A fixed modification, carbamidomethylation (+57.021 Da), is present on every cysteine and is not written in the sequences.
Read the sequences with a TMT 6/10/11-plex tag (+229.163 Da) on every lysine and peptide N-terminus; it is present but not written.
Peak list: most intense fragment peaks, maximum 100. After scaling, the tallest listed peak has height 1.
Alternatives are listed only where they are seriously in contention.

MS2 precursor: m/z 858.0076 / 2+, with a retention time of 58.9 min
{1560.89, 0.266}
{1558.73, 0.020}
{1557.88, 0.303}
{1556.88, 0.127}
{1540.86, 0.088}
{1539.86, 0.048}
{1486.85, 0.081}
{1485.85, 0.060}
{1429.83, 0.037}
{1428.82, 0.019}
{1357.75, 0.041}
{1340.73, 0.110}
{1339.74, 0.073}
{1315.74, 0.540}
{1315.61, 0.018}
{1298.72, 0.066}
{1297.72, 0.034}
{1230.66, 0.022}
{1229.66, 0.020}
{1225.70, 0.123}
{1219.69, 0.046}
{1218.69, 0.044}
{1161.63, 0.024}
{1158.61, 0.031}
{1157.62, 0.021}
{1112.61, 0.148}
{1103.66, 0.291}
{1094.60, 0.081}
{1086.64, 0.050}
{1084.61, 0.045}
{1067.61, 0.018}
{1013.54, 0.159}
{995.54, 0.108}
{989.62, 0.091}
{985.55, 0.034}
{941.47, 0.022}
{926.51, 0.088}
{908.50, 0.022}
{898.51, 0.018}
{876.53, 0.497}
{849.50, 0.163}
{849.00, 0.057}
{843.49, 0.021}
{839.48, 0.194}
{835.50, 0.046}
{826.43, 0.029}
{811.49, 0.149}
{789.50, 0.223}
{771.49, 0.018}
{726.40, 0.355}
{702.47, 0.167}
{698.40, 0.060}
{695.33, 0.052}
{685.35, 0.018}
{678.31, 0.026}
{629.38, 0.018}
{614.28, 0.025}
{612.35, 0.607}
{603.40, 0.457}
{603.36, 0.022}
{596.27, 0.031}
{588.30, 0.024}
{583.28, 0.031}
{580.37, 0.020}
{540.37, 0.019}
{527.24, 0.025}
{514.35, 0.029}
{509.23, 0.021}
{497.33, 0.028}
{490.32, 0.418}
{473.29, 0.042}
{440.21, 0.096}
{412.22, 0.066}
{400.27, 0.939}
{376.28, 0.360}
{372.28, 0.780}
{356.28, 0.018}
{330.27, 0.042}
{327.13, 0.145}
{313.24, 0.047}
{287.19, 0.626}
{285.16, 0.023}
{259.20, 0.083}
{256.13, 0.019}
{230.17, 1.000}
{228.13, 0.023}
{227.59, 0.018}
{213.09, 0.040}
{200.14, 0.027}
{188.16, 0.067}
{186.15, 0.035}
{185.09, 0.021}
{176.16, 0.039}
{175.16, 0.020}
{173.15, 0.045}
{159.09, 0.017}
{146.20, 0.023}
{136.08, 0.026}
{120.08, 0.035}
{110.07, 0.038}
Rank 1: GLPDNISSVLNK
Certainty: 99%
PTMs: only the fixed ones | Formula: C70[13C]8H133N17[15N]2O23 | Calculated mass: 1714.0031 Da | Matched intensity: 81% | Bond coverage: 11 of 11 | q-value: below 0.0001 | Protein match: UTP--glucose-1-phosphate uridylyltransferase (Ugp2, Q91ZJ5) | Protein's organism: Mus musculus
Assignments:
m/z 185.09: PD-CO internal
m/z 200.14: NI-CO internal
m/z 213.09: PD internal
m/z 228.13: NI internal
m/z 230.17: cleaved tag
m/z 259.20: a1
m/z 287.19: b1
m/z 327.13: PDN internal
m/z 372.28: a2
m/z 376.28: y1
m/z 400.27: b2
m/z 440.21: LPDN internal
m/z 473.29: y2-NH3
m/z 490.32: y2
m/z 497.33: b3
m/z 527.24: PDNIS internal
m/z 603.40: y3
m/z 612.35: b4
m/z 614.28: PDNISS internal
m/z 698.40: a5
m/z 702.47: y4
m/z 726.40: b5
m/z 771.49: y5-H2O
m/z 789.50: y5
m/z 811.49: a6
m/z 839.48: b6
m/z 849.00: prec-H2O++
m/z 849.50: prec-NH3++
m/z 876.53: y6
m/z 898.51: a7
m/z 908.50: b7-H2O
m/z 926.51: b7
m/z 985.55: a8
m/z 989.62: y7
m/z 995.54: b8-H2O
m/z 1013.54: b8
m/z 1084.61: a9
m/z 1086.64: y8-NH3
m/z 1094.60: b9-H2O
m/z 1103.66: y8
m/z 1112.61: b9
m/z 1218.69: y9
m/z 1219.69: y9 isotope
m/z 1225.70: b10
m/z 1297.72: y10-H2O
m/z 1298.72: y10-NH3
m/z 1315.74: y10
m/z 1339.74: b11
m/z 1340.73: b11 isotope
m/z 1428.82: y11

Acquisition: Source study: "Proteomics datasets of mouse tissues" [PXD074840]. The analysed material came from Mus musculus. Protein cleavage by trypsin. Run on Orbitrap Exploris 240, fragmented with HCD.